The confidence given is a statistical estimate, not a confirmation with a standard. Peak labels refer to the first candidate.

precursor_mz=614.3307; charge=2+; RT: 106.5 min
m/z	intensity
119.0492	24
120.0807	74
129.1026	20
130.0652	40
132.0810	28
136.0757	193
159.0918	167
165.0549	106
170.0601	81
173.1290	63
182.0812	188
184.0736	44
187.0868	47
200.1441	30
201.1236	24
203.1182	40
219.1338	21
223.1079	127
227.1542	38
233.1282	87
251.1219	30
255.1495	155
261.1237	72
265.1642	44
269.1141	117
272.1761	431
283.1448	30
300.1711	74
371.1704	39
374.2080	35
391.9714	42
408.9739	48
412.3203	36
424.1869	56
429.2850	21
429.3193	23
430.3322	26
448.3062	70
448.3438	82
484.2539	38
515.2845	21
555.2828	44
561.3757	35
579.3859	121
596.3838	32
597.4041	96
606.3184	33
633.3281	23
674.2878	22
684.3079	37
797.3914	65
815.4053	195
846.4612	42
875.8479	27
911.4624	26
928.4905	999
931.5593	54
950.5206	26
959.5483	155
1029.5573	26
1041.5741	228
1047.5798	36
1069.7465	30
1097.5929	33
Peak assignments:
182.0812 y1 +Y
269.1141 y2 +S
815.4053 y6
928.4905 y7 +L
1041.5741 y8 +I
300.1711 b2 +WI
846.4612 b6
959.5483 b7 +L
797.3914 y6-H2O
911.4624 y7-NH3
1029.5573 b8-NH3
515.2845 b8-NH3++
272.1761 a2
173.1290 int. LS-CO
201.1236 int. LS
136.0757 immonium Y
159.0918 immonium W
Shortlist:
#1 WILNRYLSY (confident)
Calculated monoisotopic mass: 1226.6448 Da; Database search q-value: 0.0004; Protein match: Aminopeptidase N (ANPEP, P15144); Position in protein: 839-847; Species: Homo sapiens; Precursor neutral mass: 1226.647 Da; Residues the ladder does not order: N4-Y6

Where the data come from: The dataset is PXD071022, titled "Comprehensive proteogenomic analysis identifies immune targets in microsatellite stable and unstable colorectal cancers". The origin of the sample is Homo sapiens. The sample: material: primary tumor tissue (colon); clinical group: colorectal adenocarcinoma; extract: HLA class I peptides (W6/32 immunoprecipitation). Data were acquired on peptides that had not been treated with a protease. Data acquired on Orbitrap Ascend.